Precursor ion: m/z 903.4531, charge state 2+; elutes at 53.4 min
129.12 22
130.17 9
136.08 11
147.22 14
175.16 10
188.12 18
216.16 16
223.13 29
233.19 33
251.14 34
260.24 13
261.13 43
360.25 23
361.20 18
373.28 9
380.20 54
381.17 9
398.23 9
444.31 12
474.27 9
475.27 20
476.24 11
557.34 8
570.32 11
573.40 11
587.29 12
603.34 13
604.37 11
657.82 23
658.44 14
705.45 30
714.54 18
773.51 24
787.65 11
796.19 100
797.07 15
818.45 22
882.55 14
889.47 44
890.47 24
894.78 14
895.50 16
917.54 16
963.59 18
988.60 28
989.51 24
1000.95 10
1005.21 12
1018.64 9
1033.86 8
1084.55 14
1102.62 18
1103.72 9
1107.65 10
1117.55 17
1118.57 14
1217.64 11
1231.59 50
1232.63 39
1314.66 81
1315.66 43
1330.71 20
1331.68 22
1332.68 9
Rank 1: NTPYVNEVSNDEALLK
Estimated confidence: very high
Calculated mass: 1804.8843 Da | Precursor mass error: +4.1 ppm | Bond coverage: 11 of 15 | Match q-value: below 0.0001 | From protein: Centromere-associated protein E (Cenpe, Q6RT24) | Protein positions: 331-346 | Neutral mass: 1804.892 Da
Peak assignments: 147.22 (y(1)), 260.24 (y(2)), 373.28 (y(3)), 444.31 (y(4)), 573.40 (y(5)), 889.47 (y(8)), 988.60 (y(9)), 1117.55 (y(10)), 1231.59 (y(11)), 1330.71 (y(12)), 796.19 (y(14)^2), 216.16 (b(2)), 476.24 (b(4)), 818.45 (b(7)), 917.54 (b(8)), 129.12 (y(1)-H2O), 557.34 (b(5)-H2O), 188.12 (a(2)), 136.08 (imm Y), 890.47 (y(8)+i), 1232.63 (y(11)+i)

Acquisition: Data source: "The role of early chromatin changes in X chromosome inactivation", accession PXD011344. The sample derives from Mus musculus. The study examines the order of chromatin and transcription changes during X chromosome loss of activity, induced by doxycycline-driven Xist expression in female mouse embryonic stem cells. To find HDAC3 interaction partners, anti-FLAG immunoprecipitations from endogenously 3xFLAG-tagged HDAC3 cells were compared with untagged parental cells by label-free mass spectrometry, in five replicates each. Experimental condition: strain: TX1072 female embryonic stem cell line or derived clone; material: embryonic stem cell nuclear extract; extract: anti-FLAG immunoprecipitation, on-bead digest. Peptides were produced with trypsin as the protease. Instrument used: Orbitrap Fusion. Fragmentation used: HCD. The fragment scans are low resolution (about ±0.5 m/z).